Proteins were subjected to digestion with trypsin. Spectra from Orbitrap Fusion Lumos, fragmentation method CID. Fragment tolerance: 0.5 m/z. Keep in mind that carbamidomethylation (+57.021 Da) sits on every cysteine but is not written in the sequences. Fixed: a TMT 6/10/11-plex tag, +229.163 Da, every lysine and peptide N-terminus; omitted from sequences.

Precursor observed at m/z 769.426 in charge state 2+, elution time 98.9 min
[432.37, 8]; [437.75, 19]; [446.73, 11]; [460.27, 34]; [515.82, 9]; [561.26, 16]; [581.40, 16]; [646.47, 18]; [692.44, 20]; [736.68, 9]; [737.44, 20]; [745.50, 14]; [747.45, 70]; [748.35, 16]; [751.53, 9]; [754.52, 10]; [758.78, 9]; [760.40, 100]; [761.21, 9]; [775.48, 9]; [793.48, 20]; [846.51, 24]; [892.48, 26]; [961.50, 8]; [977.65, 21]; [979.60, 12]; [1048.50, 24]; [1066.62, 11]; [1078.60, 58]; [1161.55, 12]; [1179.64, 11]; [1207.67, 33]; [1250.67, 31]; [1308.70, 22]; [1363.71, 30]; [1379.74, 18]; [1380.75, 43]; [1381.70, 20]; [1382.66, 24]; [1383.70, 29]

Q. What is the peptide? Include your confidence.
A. TETMTVSSLAIR, 0.99

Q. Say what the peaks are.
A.
  760.40 precursor-18^2
  1078.60 y10
  460.27 b2
  1207.67 y11
  1250.67 b10
  1363.71 b11
  892.48 b6
  1048.50 b8-18
  846.51 y8
  977.65 y9
  793.48 b5
  692.44 b4
  646.47 y6
  561.26 b3
  745.50 y7
  979.60 b7
  1161.55 b9-18
  1066.62 b8
  1179.64 b9
  775.48 b5-18
  432.37 a2
  961.50 b7-18

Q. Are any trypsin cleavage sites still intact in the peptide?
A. None.

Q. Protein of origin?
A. Band 4.1-like protein 1 (EPB41L1, Q9H4G0), residues 697 to 708.

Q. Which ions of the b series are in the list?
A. b2, b3, b4, b5, b6, b7, b8, b9, b10 and b11.